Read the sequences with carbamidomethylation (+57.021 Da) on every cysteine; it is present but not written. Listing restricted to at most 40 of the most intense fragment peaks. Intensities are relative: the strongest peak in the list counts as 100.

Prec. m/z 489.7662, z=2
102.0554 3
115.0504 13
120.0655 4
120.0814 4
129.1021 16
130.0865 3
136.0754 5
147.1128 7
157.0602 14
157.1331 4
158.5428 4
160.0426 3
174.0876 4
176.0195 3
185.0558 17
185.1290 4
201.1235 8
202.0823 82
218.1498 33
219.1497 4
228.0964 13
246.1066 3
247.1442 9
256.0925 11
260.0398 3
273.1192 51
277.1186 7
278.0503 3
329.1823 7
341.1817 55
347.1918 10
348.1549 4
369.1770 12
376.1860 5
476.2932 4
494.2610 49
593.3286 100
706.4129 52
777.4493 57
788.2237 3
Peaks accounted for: 147.1128 [y(1) +K], 218.1498 [y(2) +A], 347.1918 [y(3) +E], 494.2610 [y(4) +F], 593.3286 [y(5) +V], 706.4129 [y(6) +L], 777.4493 [y(7) +A], 202.0823 [b(2) +SN], 273.1192 [b(3) +A], 129.1021 [y(1)-H2O], 130.0865 [y(1)-NH3], 201.1235 [y(2)-NH3], 329.1823 [y(3)-H2O], 185.0558 [b(2)-NH3], 256.0925 [b(3)-NH3], 369.1770 [b(4)-NH3], 174.0876 [a(2)], 157.1331 [internal AL-CO], 185.1290 [internal AL], 219.1497 [internal VF-CO], 247.1442 [internal VF], 277.1186 [internal FE], 348.1549 [internal FEA], 376.1860 [internal VFE], 102.0554 [imm. E], 120.0814 [imm. F]
What it could be:
* SNALVFEAK [0.99]
Modifications: none
Formula: C44H71N11O14
Calculated monoisotopic mass: 977.5182 Da
Error: -0.4 ppm
Explained intensity: 81%
Bond coverage: 7 of 8

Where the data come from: Organism: Escherichia coli. The study asks which proteins localize E. coli mRNAs to the cell poles. Polar transcripts tagged with MS2 binding sites, or an untagged binding-site control, were expressed in a minicell-producing strain. Proteins bound to MS2-GFP were pulled down from purified minicells with anti-GFP and identified by LC-MS/MS. Sample details: strain: chi1488 (minicell-producing); material: minicells (cell poles); extract: anti-GFP pull-down of MS2-GFP-bound RNA, on-bead tryptic digest. Cleavage enzyme: trypsin. Tandem mass spectra were obtained on Q Exactive Plus. These are deconvoluted peaks, so an ion of higher charge, the precursor included, can appear at its 1+ m/z.